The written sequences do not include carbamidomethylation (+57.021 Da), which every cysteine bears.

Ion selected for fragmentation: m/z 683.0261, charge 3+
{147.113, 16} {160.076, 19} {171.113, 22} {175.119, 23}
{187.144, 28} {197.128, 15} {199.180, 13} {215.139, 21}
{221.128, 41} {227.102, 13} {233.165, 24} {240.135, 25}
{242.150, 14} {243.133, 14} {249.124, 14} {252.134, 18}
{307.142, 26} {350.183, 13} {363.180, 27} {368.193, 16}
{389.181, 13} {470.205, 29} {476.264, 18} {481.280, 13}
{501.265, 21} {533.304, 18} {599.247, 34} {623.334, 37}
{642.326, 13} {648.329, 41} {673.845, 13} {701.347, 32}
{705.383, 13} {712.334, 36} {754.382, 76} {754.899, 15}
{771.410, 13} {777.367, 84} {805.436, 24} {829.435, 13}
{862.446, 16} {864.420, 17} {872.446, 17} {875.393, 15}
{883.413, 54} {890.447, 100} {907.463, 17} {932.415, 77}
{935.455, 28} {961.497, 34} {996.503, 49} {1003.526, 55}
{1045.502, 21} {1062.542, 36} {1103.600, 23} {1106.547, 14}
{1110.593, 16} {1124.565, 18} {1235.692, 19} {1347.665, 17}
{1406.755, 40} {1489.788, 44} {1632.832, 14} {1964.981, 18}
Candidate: VAATSAVSGQITAIEDSLSAR (prob. 99%)
Modifications: none
Chemical formula: C85H147N25O33
Calculated mass: 2046.0593 Da
Cleavages seen: 11 of 20
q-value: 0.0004
Peak labels:
175.119	y1 +R
533.304	y5
648.329	y6 +D
777.367	y7 +E
890.447	y8 +I
961.497	y9 +A
1062.542	y10 +T
171.113	b2 +VA
242.150	b3 +A
501.265	b6 +TSA
872.446	b10
1045.502	y10-NH3

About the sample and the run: Sample species: Arabidopsis thaliana. Sample conditions: strain: Col-0; material: root; treatment: biotin 150 µM, 1 h; extract: streptavidin pull-down of biotinylated proteins. Peptides were generated by digestion with trypsin. Recorded on Q Exactive HF. Peaks come from MaxQuant's processed lists, in which most multiply charged fragments are given as 1+.